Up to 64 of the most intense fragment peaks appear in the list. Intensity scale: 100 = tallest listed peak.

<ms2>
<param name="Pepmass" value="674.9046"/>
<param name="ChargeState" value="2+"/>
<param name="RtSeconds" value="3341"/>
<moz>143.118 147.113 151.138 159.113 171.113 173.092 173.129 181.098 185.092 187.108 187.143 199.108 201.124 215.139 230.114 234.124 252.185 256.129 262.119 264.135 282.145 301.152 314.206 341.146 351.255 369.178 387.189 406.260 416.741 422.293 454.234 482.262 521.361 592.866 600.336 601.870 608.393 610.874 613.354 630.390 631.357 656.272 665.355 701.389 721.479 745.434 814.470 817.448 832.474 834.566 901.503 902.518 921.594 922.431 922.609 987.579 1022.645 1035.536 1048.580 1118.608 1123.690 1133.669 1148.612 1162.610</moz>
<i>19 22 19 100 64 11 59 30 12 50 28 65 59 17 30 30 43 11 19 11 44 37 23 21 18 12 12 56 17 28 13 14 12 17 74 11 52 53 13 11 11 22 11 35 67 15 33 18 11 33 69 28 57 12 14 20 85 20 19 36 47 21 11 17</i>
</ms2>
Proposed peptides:
* GAPTTSLISVAVTK[Label:2H(4)] | 0.99
Modified residues: a SILAC label on K14 | Molecular formula: C59H101[2H]4N15O20 | Theoretical neutral mass: 1347.7911 Da | Bond coverage: 12 of 13 | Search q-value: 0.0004 | Source protein: Alpha-aminoadipic semialdehyde dehydrogenase (ALDH7A1, P49419) | Protein's organism: Homo sapiens | Stretches of unproven order: G1-A2
Peak labels:
* 151.138 = y1
* 252.185 = y2
* 351.255 = y3
* 422.293 = y4
* 521.361 = y5
* 608.393 = y6
* 721.479 = y7
* 834.566 = y8
* 921.594 = y9
* 1022.645 = y10
* 1123.690 = y11
* 610.874 = y12 2+
* 601.870 = y12-H2O 2+
* 314.206 = int. SLI
* 387.189 = int. PTTS
* 613.354 = int. PTTSLI

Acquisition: Taxonomy: Homo sapiens. Experimental condition: strain: HAP1; material: cells; dose: 5 µM; time: 4 hours; extract: diGly (ubiquitin remnant) peptide enrichment. The protease used was trypsin. MS2 spectra: HCD, acquired on Q Exactive Plus.